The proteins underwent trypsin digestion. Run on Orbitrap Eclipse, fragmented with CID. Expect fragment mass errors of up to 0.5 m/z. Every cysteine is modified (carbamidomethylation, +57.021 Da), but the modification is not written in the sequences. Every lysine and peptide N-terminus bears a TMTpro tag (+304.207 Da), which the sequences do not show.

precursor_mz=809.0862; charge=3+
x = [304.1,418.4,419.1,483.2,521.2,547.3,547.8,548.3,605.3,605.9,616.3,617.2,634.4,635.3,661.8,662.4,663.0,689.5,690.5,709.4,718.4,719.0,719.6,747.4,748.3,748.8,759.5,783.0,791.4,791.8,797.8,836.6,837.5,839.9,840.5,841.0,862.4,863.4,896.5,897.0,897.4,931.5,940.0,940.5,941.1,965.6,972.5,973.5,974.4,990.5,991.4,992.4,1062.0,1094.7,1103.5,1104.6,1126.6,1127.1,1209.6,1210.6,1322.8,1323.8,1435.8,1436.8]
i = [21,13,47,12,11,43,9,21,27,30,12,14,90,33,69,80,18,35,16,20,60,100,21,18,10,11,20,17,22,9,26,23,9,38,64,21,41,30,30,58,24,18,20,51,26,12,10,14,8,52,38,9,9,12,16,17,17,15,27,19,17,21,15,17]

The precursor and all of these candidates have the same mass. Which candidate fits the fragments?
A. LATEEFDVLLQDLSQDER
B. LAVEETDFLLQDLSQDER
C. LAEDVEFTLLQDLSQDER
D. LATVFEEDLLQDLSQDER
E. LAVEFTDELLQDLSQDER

LATVFEEDLLQDLSQDER, listed as D. Matched b and y ions by option: 13 for A, 12 for B, 13 for C, 16 for D and 13 for E.

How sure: firm
Labelled peaks:
304.1  y_2
418.4  b_1
419.1  y_3
547.3  y_4
616.3  y_5-H2O
617.2  y_5-NH3
634.4  y_5
635.3  y_5 13C
661.8  b_9(2+)
689.5  b_4
690.5  b_4 13C
709.4  b_10-H2O(2+)
718.4  b_10(2+)
747.4  y_6
748.3  y_6 13C
836.6  b_5
837.5  b_5 13C
839.9  b_12(2+)
862.4  y_7
896.5  b_13(2+)
940.0  b_14(2+)
965.6  b_6
972.5  y_8-H2O
973.5  y_8-NH3
974.4  y_8-NH3 13C
990.5  y_8
991.4  y_8 13C
1094.7  b_7
1103.5  y_9
1126.6  b_17(2+)
1209.6  b_8
1210.6  b_8 13C
1322.8  b_9
1435.8  b_10
1436.8  b_10 13C